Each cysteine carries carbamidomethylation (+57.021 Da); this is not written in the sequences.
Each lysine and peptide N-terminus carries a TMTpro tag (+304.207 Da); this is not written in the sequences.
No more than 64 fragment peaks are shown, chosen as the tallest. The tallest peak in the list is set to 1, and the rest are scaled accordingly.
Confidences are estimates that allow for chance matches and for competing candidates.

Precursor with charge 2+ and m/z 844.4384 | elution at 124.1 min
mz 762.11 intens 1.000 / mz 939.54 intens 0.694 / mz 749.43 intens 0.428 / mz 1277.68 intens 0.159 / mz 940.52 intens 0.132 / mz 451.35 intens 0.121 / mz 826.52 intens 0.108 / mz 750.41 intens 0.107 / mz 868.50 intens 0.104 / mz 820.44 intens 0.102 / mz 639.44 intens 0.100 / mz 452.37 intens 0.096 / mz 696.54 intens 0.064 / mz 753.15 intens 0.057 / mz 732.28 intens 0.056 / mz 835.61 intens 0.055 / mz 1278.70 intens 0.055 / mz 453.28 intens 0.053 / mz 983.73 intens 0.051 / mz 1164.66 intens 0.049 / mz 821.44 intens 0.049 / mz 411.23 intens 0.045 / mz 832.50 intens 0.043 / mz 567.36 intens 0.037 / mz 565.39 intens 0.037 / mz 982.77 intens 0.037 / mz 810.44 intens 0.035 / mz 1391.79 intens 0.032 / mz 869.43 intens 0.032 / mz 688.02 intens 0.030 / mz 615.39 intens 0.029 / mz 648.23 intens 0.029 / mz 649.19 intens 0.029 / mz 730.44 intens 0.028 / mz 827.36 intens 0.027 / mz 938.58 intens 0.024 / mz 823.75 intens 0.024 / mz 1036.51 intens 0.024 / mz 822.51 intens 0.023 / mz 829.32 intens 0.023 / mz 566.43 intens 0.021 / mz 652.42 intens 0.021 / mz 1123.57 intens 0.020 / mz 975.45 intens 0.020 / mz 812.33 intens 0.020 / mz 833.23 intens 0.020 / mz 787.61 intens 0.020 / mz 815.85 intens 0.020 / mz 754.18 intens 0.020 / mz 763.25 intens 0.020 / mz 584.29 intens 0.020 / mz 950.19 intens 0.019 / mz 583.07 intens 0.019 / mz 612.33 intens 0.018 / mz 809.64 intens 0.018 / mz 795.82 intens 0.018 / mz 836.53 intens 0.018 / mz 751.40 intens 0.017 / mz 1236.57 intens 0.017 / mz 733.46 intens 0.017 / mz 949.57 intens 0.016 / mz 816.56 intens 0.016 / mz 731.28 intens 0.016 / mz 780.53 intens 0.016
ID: FLSSEAPQINMF [0.99]
PTMs: only the fixed ones
Theoretical neutral mass: 1686.8612 Da
Bond coverage: 6 of 11
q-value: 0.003
Source protein: Acyl-CoA synthetase family member 3 (Acsf3, D3ZUX7)
Position in protein: 362-373
Taxon: Rattus norvegicus
Measured neutral mass: 1686.862 Da
Termini: one end was not made by the enzyme
Residues whose order the peaks leave open: F1-L2, S3-E5, P7-Q8, M11-F12
Ions assigned:
mz 762.11 intens 1.000 [none] / mz 939.54 intens 0.694 [b6] / mz 749.43 intens 0.428 [y6] / mz 1277.68 intens 0.159 [b9] / mz 940.52 intens 0.132 [b6 iso1] / mz 451.35 intens 0.121 [none] / mz 826.52 intens 0.108 [none] / mz 750.41 intens 0.107 [y6 iso1] / mz 868.50 intens 0.104 [b5] / mz 820.44 intens 0.102 [y7] / mz 639.44 intens 0.100 [none] / mz 452.37 intens 0.096 [none] / mz 696.54 intens 0.064 [none] / mz 753.15 intens 0.057 [none] / mz 732.28 intens 0.056 [y6-NH3] / mz 835.61 intens 0.055 [prec-H2O++] / mz 1278.70 intens 0.055 [b9 iso1] / mz 453.28 intens 0.053 [none] / mz 983.73 intens 0.051 [none] / mz 1164.66 intens 0.049 [b8] / mz 821.44 intens 0.049 [y7 iso1] / mz 411.23 intens 0.045 [y3] / mz 832.50 intens 0.043 [none] / mz 567.36 intens 0.037 [none] / mz 565.39 intens 0.037 [b2] / mz 982.77 intens 0.037 [none] / mz 810.44 intens 0.035 [none] / mz 1391.79 intens 0.032 [b10] / mz 869.43 intens 0.032 [b5 iso1] / mz 688.02 intens 0.030 [none] / mz 615.39 intens 0.029 [none] / mz 648.23 intens 0.029 [none] / mz 649.19 intens 0.029 [none] / mz 730.44 intens 0.028 [none] / mz 827.36 intens 0.027 [none] / mz 938.58 intens 0.024 [none] / mz 823.75 intens 0.024 [none] / mz 1036.51 intens 0.024 [none] / mz 822.51 intens 0.023 [none] / mz 829.32 intens 0.023 [none] / mz 566.43 intens 0.021 [none] / mz 652.42 intens 0.021 [none] / mz 1123.57 intens 0.020 [y10] / mz 975.45 intens 0.020 [none] / mz 812.33 intens 0.020 [none] / mz 833.23 intens 0.020 [none] / mz 787.61 intens 0.020 [none] / mz 815.85 intens 0.020 [none] / mz 754.18 intens 0.020 [none] / mz 763.25 intens 0.020 [none] / mz 584.29 intens 0.020 [none] / mz 950.19 intens 0.019 [none] / mz 583.07 intens 0.019 [none] / mz 612.33 intens 0.018 [none] / mz 809.64 intens 0.018 [none] / mz 795.82 intens 0.018 [none] / mz 836.53 intens 0.018 [none] / mz 751.40 intens 0.017 [none] / mz 1236.57 intens 0.017 [none] / mz 733.46 intens 0.017 [y6-NH3 iso1] / mz 949.57 intens 0.016 [none] / mz 816.56 intens 0.016 [none] / mz 731.28 intens 0.016 [none] / mz 780.53 intens 0.016 [none]

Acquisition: Sample from Rattus norvegicus. Sample conditions: material: neurointermediate lobe of pituitary; strain: Sprague Dawley; fraction: 12. Digestion: trypsin. Instrument: Orbitrap Fusion Lumos; fragmentation: CID. Fragments were measured at unit resolution, so match them within 0.5 m/z.